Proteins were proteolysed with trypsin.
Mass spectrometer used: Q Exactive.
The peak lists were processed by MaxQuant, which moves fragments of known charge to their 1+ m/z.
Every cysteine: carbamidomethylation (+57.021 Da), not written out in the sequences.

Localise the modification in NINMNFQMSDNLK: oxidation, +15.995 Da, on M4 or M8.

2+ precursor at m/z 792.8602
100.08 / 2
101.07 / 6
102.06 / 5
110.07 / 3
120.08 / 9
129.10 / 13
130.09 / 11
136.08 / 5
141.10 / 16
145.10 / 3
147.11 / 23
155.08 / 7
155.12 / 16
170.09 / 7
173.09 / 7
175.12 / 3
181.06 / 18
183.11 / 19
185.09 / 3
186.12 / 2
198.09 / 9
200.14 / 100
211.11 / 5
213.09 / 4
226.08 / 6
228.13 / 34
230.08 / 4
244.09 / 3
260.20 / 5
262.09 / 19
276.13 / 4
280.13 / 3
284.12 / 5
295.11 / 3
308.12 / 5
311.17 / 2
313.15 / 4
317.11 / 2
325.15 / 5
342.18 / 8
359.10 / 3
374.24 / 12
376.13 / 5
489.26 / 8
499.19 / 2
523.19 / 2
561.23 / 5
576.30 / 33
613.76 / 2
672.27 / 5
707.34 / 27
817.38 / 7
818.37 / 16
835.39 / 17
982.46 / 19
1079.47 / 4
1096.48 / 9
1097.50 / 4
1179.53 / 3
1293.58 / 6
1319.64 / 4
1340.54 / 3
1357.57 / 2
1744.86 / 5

The location is M4: NINM[+15.9949]NFQMSDNLK. y6 at 707.34, y7 at 835.39 and y8 at 982.46 can be matched with the modification on M4, but not with it on M8.

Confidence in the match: 99%
Identified fragments: immonium Q (101.07); immonium F (120.08); y1-H2O (129.10); y1-NH3 (130.09); y1 (147.11); a2 (200.14); b2-NH3 (211.11); b2 (228.13); int(DN) (230.08); y2 (260.20); int(NM[+15.9949]) (262.09); int(FQ) (276.13); int(SDN) (317.11); b3-NH3 (325.15); b3 (342.18); y3 (374.24); int(NM[+15.9949]N) (376.13); y4 (489.26); int(NM[+15.9949]NF) (523.19); y5 (576.30); y10-NH3++ (613.76); y6 (707.34); y7-H2O (817.38); y7-NH3 (818.37); y7 (835.39); y8 (982.46); y9-NH3 (1079.47); y11-CH4SO (1293.58); y11-NH3 (1340.54); y11 (1357.57)